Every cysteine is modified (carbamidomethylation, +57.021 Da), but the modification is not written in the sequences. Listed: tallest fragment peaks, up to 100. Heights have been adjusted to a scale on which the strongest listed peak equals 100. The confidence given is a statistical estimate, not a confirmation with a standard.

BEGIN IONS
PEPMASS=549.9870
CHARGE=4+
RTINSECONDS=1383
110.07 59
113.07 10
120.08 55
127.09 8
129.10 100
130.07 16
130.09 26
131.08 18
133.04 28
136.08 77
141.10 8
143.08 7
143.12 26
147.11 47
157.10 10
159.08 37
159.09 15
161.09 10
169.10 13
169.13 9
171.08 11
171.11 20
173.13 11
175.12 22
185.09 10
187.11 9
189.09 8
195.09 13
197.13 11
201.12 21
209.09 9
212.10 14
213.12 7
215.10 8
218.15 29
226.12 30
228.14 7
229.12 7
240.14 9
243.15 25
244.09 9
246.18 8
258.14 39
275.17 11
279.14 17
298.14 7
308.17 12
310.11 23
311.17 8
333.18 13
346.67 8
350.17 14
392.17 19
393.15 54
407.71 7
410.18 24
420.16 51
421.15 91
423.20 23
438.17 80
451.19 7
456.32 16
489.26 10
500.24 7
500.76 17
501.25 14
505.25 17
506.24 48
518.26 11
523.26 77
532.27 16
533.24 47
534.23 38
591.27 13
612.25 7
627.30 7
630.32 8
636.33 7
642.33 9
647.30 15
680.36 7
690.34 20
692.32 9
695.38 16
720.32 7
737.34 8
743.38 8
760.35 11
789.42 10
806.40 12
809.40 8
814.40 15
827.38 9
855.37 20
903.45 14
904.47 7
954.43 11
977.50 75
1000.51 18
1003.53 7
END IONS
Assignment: QDGHLWCSTTSNYEQDQK
Conf.: 90%
Alternative assignments: -
Calculated mass: 2195.9178 Da | Explained intensity: 41% | Neutral mass: 2195.919 Da
What each peak is:
* 110.07 = Imm-H
* 129.10 = y1-18
* 130.09 = y1-17
* 133.04 = Imm-C(cam)
* 136.08 = Imm-Y
* 147.11 = y1
* 159.09 = Imm-W
* 244.09 = b2
* 258.14 = y2-17
* 275.17 = y2
* 308.17 = internal GHL
* 310.11 = internal DGH
* 410.18 = a4
* 420.16 = b4-18
* 421.15 = b4-17
* 423.20 = internal DGHL
* 438.17 = b4
* 500.24 = y4-18
* 518.26 = y4
* 533.24 = b5-18
* 534.23 = b5-17
* 647.30 = y5
* 720.32 = b6-17
* 737.34 = b6

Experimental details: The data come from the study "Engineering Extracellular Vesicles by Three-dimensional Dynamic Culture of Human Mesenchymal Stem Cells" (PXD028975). organism=Homo sapiens. Sample details: strain: primary bone marrow mesenchymal stem cells; material: extracellular vesicles from conditioned medium; treatment: 3D dynamic aggregate culture; medium: alpha-MEM with 10% EV-depleted fetal bovine serum; extract: PEG precipitation, S-trap digest, high pH reversed-phase fractionation. Peptides were generated by digestion with trypsin. The measurements were made on Q Exactive HF.